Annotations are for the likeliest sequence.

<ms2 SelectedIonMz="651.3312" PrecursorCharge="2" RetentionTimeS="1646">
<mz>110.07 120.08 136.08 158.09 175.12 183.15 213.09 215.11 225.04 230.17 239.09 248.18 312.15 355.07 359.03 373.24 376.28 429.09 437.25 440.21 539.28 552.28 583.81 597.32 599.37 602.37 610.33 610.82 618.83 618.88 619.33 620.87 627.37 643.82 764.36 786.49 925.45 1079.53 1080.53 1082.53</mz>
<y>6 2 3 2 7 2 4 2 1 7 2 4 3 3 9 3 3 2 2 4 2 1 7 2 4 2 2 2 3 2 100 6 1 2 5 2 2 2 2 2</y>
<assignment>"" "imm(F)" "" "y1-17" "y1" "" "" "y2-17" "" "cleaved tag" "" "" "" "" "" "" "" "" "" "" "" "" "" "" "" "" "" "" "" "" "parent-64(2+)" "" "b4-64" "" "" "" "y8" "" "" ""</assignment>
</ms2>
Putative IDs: {"[TMT6plex]-M[Oxidation]NTVFTMGR": "90%"}
Formula: C52[13C]4H93N14[15N]O16S2 | Calculated mass: 1300.6471 Da | Mass error: +0.6 ppm | Intensity explained: 55% | Source protein: Exopolyphosphatase (DQK91_06970, A0A6P1ZKI2) | Position in protein: 246-254 | Protein's organism: Oceanidesulfovibrio marinus | Observed mass: 1300.648 Da | Residues whose order the peaks leave open: N2-G8

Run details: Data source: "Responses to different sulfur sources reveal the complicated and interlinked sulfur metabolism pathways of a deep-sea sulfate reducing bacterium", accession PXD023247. Organism: Oceanidesulfovibrio marinus. The sample: run type: fraction series; strain: CS1; material: cells. Cleaved with trypsin. Acquisition details: instrument Q Exactive Plus, fragmentation HCD.